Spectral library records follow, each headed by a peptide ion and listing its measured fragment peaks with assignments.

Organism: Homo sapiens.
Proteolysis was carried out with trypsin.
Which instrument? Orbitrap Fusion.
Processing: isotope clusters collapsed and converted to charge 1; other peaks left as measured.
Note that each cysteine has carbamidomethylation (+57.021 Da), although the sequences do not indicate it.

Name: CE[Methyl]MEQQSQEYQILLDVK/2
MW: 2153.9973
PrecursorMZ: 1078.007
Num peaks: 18
125.018 13
147.057 13
147.112 14 y(1)
209.749 13
220.354 57
235.281 13
246.180 60 y(2)
276.104 23 a(2)
304.098 100 b(2)
304.131 12
361.206 49 y(3)
435.134 48 b(3)
474.291 38 y(4)
564.179 14 b(4)
587.371 28 y(5)
692.243 14 b(5)
1158.107 16
1335.696 21 y(11)
Certainty: 90%

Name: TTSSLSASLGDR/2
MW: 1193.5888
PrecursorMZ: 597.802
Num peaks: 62
102.055 10
110.072 18
112.076 7
115.087 10
120.081 7
129.066 8
129.102 100
130.086 58
133.061 17
136.076 43
147.113 6
157.097 15
157.172 6
160.044 7
166.098 10
167.056 9
171.078 12
171.114 7
175.107 18 a(2)
175.122 40 y(1)
176.020 11
178.053 52
183.150 19
185.093 25 b(2)-H2O
203.101 37 b(2)
210.025 62
213.123 6
221.249 26
229.130 22
231.151 7
235.147 7
239.093 6
240.094 10
270.146 19
272.126 13 b(3)-H2O
276.168 7
287.010 19
288.975 12
293.117 7
301.060 9
328.197 25
329.983 6
341.146 7
347.168 7 y(3)
355.070 6
356.073 10
357.066 63
427.143 7
519.213 7
547.285 22 y(5)
554.108 6
577.758 7
618.317 28 y(6)
705.354 95 y(7)
722.265 10
754.415 7
818.429 19 y(8)
854.398 14
905.461 26 b(10)
918.393 7
919.405 8
992.497 70 y(10)
Certainty: 99%